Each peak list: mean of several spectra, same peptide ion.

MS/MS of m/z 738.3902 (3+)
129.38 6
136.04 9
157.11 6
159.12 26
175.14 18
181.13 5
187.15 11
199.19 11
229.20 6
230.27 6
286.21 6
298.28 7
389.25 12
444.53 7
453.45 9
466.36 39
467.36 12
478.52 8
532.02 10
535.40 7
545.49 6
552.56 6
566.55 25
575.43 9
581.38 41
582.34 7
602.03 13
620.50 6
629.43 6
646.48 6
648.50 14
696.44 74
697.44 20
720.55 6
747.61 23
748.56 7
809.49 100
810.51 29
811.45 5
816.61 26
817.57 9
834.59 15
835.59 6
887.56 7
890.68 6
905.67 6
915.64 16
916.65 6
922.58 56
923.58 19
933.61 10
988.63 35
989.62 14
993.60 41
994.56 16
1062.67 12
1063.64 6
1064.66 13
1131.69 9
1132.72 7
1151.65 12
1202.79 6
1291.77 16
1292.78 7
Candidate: LNLHGLVSVESAALIDDYQR - 0.99
Molecular formula: C97H157N27O32; Monoisotopic mass: 2212.1488 Da; Residues the ladder does not order: L1-H4, Y18-Q19
Peak labels: y6 (809.49), y5 (696.44), y7 (922.58), y8 (993.60), y4 (581.38), y3 (466.36), y6 iso1 (810.51), b8-H2O (816.61), b11-H2O++ (566.55), b7 (747.61), y5 iso1 (697.44), y7 iso1 (923.58), y1 (175.14), b9-H2O (915.64), b13 (1291.77), y8 iso1 (994.56), b8 (834.59), b6 (648.50), b12-H2O++ (602.03), y9 (1064.66), y10 (1151.65), b10 (1062.67), b10++ (532.02), b9 (933.61), b11-H2O (1131.69), immonium Y (136.04), b11++ (575.43), b4 (478.52), b13 iso1 (1292.78), y4 iso1 (582.34), b7 iso1 (748.56), b5 (535.40), y2-NH3 (286.21), b8 iso1 (835.59), a6 (620.50), b13++ (646.48), b10 iso1 (1063.64), b12-H2O (1202.79)

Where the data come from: Sample origin: Zea mays. Ions fragmented via HCD. MS2 resolution: low (0.5 m/z tolerance).